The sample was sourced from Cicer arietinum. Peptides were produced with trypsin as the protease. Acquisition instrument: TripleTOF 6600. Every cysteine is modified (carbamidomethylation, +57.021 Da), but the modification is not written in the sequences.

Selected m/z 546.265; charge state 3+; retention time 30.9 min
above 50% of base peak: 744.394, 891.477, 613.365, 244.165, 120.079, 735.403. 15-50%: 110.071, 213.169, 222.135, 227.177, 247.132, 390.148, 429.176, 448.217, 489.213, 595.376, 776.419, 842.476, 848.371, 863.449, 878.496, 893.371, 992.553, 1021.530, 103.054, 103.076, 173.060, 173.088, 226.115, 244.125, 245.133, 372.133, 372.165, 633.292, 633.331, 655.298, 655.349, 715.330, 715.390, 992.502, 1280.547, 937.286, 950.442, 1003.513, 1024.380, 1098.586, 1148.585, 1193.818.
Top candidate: VCASAQEFMQQLPK (high)
Modifications: only the fixed ones; Share of listed intensity explained: 34%; Cleavages seen: 6 of 13; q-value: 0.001; From protein: Bifunctional aspartokinase/homoserine dehydrogenase 1, chloroplastic-like (LOC101496985, A0A1S2YH01); Protein positions: 804-817; Protein's organism: Cicer arietinum; Residues the ladder does not order: V1-A5, Q6-E7, P13-K14
Interpreted peaks: 120.079 is imm(F) | 244.165 is y2 | 489.213 is b5 | 613.365 is y5 | 744.394 is y6 | 891.477 is y7 | 893.371 is b8 | 1148.585 is y9 | 1280.547 is b11